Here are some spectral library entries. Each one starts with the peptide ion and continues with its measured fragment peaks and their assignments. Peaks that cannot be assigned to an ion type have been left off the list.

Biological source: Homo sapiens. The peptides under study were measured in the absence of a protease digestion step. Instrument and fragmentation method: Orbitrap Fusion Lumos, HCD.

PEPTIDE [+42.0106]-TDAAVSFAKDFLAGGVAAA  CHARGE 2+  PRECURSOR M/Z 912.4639
[120.081,15] (Imm-F)
[143.081,15] (y2-H2O)
[186.088,9] (int AGG)
[241.082,10] (b2-H2O)
[285.155,12] (int AGGV)
[302.135,7] (a3)
[330.130,57] (b3)
[401.166,100] (b4)
[500.235,35] (b5)
[569.258,15] (b6-H2O)
[587.271,11] (b6)
[598.285,11] (b11++)
[654.827,23] (b12++)
[690.346,17] (b13++)
[716.329,9] (b7-H2O)
[718.859,12] (b14++)
[747.368,7] (b15++)
[805.374,9] (b8)
[1048.490,42] (b10)
[1195.561,50] (b11)
[1308.643,15] (b12)
[1493.740,12] (b15)
Confidence: high, 99%

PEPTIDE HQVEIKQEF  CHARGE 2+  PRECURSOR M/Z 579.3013
[110.072,100] (Imm-H)
[120.081,24] (Imm-F)
[166.087,45] (y1)
[229.118,12] (int VE)
[242.187,13] (int IK)
[249.098,41] (b2-NH3)
[258.109,20] (int QE)
[266.125,100] (b2)
[277.119,49] (y2-H2O)
[347.182,18] (b3-H2O)
[365.193,29] (b3)
[405.177,31] (y3-H2O)
[423.187,16] (y3)
[423.236,22] (b7-H2O++)
[432.241,25] (b7++)
[494.236,62] (b4)
[496.763,46] (b8++)
[501.768,17] (y8-H2O++)
[551.282,33] (y4)
[570.793,21] (precursor-NH3++)
[607.321,90] (b5)
[664.368,22] (y5)
[735.416,40] (b6)
[793.411,13] (y6)
[845.466,20] (b7-H2O)
[863.477,13] (b7)
[892.479,40] (y7)
[1002.531,13] (y8-H2O)
[1003.517,19] (y8-NH3)
[1020.541,13] (y8)
Confidence: high, 99%

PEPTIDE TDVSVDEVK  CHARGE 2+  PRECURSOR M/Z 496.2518
[129.102,33] (y1-H2O)
[147.113,10] (y1)
[187.108,10] (int VS)
[189.087,28] (a2)
[217.082,59] (b2)
[246.181,13] (y2)
[431.178,13] (int SVDE)
[490.251,16] (y4)
[589.320,21] (y5)
[676.352,100] (y6)
[775.420,78] (y7)
[890.447,21] (y8)
Confidence: high, 99%

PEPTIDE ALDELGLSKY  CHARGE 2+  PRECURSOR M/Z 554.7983
[136.076,8] (Imm-Y)
[157.134,85] (a2)
[182.081,10] (y1)
[185.128,31] (b2)
[198.124,4] (int SK-H2O)
[216.134,27] (int SK)
[217.082,4] (int DE-CO)
[229.118,6] (int LD)
[245.077,16] (int DE)
[300.155,19] (b3)
[310.176,13] (y2)
[358.161,13] (int LDE)
[397.208,21] (y3)
[401.203,6] (a4)
[415.182,11] (int DELG)
[429.198,15] (b4)
[510.293,7] (y4)
[567.314,43] (y5)
[680.398,28] (y6)
[791.433,4] (y7-H2O)
[809.441,20] (y7)
[906.457,7] (y8-H2O)
[924.467,100] (y8)
[1037.552,6] (y9)
Confidence: high, 99%